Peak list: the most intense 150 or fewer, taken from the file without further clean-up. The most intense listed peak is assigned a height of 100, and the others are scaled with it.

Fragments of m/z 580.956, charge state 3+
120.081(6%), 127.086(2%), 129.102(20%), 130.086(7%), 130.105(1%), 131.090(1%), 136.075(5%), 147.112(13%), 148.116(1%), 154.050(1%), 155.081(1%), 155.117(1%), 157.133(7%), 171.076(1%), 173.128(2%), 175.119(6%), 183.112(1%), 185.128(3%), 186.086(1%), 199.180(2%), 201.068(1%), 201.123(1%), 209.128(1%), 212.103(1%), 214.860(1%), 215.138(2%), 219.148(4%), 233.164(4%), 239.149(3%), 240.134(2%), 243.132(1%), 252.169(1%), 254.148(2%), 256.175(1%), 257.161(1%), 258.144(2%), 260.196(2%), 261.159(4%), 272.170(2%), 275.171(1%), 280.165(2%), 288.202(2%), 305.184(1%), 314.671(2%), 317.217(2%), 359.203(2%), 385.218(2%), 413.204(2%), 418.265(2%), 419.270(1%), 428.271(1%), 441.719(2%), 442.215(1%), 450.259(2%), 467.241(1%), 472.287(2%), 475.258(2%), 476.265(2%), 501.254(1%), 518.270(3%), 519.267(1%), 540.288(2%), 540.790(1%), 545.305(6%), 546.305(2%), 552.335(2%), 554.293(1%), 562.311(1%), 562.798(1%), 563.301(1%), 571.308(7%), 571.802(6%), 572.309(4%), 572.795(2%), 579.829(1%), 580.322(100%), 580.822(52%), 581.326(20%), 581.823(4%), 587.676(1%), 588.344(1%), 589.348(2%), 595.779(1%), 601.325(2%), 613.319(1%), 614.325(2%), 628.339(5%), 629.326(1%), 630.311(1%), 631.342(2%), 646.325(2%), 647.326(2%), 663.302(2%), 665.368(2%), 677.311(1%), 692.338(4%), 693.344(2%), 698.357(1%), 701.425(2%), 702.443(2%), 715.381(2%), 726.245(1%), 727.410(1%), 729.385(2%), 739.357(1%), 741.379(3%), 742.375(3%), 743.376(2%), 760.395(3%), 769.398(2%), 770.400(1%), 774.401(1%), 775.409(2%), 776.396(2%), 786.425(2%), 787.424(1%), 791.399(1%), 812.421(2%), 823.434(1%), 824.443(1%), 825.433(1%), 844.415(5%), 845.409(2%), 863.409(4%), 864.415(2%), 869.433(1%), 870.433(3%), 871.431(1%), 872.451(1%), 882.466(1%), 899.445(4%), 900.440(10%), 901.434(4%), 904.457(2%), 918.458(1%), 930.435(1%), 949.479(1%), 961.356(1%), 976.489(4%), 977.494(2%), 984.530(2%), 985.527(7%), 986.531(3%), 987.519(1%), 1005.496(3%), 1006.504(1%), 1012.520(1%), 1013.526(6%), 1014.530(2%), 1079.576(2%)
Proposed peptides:
1. KALSNMM[Oxidation]HFGGYIQK	weak, 55%
2. KALSNM[Oxidation]MHFGGYIQK	weak, 45%
Localization is not certain.
Species: Rattus norvegicus
Interpreted peaks, taking the likeliest candidate: y(1)-H2O at 129.10, y(1) at 147.11, y(1)-NH3 at 130.09, imm(F) at 120.08, imm(Y) at 136.08, y(2)-NH3 at 258.14, y(6) at 665.37, y(8)²⁺ at 475.26, y(7) at 812.42, b(2)-NH3 at 183.11, y(8) at 949.48, y(1)-H2O isotope at 130.11, y(2) at 275.17, b(12)²⁺ at 677.31, y(1) isotope at 148.12, b(11)²⁺ at 595.78, y(2)-H2O at 257.16, y(1)-NH3 isotope at 131.09

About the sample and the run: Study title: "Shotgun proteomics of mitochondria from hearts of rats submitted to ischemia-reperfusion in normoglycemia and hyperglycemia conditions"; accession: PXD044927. The sample originates from Rattus norvegicus. The sample was digested using trypsin. Analysis was carried out on Q Exactive HF.